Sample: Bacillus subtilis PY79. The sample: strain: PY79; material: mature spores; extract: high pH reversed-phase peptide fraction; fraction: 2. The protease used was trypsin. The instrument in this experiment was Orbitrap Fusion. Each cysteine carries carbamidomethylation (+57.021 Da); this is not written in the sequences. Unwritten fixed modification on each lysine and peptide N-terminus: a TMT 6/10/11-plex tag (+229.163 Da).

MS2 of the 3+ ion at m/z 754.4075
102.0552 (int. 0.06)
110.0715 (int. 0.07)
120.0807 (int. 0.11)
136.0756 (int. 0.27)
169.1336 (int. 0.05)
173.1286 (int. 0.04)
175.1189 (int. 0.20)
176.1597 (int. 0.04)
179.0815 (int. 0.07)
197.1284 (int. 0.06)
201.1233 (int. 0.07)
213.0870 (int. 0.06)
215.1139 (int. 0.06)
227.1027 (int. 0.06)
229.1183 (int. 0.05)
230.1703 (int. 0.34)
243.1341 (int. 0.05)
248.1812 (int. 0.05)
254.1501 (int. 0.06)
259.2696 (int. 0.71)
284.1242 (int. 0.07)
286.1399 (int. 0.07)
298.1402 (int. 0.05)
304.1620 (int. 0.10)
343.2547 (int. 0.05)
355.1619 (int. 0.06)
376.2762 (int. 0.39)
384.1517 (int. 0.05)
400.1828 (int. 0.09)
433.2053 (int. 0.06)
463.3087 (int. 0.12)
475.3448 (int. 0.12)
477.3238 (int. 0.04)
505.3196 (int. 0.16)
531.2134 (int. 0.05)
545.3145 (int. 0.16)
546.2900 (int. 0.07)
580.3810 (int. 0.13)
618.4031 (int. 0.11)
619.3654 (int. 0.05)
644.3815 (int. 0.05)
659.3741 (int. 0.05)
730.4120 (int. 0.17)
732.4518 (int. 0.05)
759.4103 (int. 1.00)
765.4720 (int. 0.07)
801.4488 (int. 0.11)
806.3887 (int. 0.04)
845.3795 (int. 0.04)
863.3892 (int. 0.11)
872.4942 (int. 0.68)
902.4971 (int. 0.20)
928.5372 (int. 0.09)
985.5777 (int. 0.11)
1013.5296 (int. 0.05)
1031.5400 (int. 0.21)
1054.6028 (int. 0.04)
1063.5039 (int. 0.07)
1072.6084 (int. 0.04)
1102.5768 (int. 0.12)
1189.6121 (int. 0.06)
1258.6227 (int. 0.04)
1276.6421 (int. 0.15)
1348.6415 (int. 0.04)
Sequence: LSDVDLLSSAETAALLEER, probability 99%
Modifications: only the fixed ones; Molecular formula: C94[13C]4H166N23[15N]O36; Calculated monoisotopic mass: 2260.2001 Da; Matched intensity: 54%; Backbone bonds with an ion: 17 of 18; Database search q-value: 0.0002; Source protein: Surfactin synthase subunit 2 (srfAB, Q04747); Residues: 1470-1488; Protein's organism: Bacillus subtilis; Measured neutral mass: 2260.201 Da; Order not shown by the fragments: S2-D3
Fragment matches:
102.0552 (int. 0.06) [imm E]
110.0715 (int. 0.07) [?]
120.0807 (int. 0.11) [?]
136.0756 (int. 0.27) [?]
169.1336 (int. 0.05) [?]
173.1286 (int. 0.04) [internal LS-CO]
175.1189 (int. 0.20) [y1]
176.1597 (int. 0.04) [?]
179.0815 (int. 0.07) [?]
197.1284 (int. 0.06) [?]
201.1233 (int. 0.07) [internal LS]
213.0870 (int. 0.06) [?]
215.1139 (int. 0.06) [?]
227.1027 (int. 0.06) [?]
229.1183 (int. 0.05) [internal DL]
230.1703 (int. 0.34) [whole tag]
243.1341 (int. 0.05) [internal LE]
248.1812 (int. 0.05) [?]
254.1501 (int. 0.06) [?]
259.2696 (int. 0.71) [?]
284.1242 (int. 0.07) [?]
286.1399 (int. 0.07) [?]
298.1402 (int. 0.05) [?]
304.1620 (int. 0.10) [y2]
343.2547 (int. 0.05) [b1]
355.1619 (int. 0.06) [?]
376.2762 (int. 0.39) [?]
384.1517 (int. 0.05) [?]
400.1828 (int. 0.09) [?]
433.2053 (int. 0.06) [y3]
463.3087 (int. 0.12) [?]
475.3448 (int. 0.12) [?]
477.3238 (int. 0.04) [?]
505.3196 (int. 0.16) [?]
531.2134 (int. 0.05) [?]
545.3145 (int. 0.16) [b3]
546.2900 (int. 0.07) [y4]
580.3810 (int. 0.13) [?]
618.4031 (int. 0.11) [?]
619.3654 (int. 0.05) [?]
644.3815 (int. 0.05) [b4]
659.3741 (int. 0.05) [y5]
730.4120 (int. 0.17) [y6]
732.4518 (int. 0.05) [?]
759.4103 (int. 1.00) [b5]
765.4720 (int. 0.07) [?]
801.4488 (int. 0.11) [y7]
806.3887 (int. 0.04) [?]
845.3795 (int. 0.04) [?]
863.3892 (int. 0.11) [?]
872.4942 (int. 0.68) [b6]
902.4971 (int. 0.20) [y8]
928.5372 (int. 0.09) [?]
985.5777 (int. 0.11) [b7]
1013.5296 (int. 0.05) [y9-H2O]
1031.5400 (int. 0.21) [y9]
1054.6028 (int. 0.04) [b8-H2O]
1063.5039 (int. 0.07) [?]
1072.6084 (int. 0.04) [b8]
1102.5768 (int. 0.12) [y10]
1189.6121 (int. 0.06) [y11]
1258.6227 (int. 0.04) [y12-H2O]
1276.6421 (int. 0.15) [y12]
1348.6415 (int. 0.04) [?]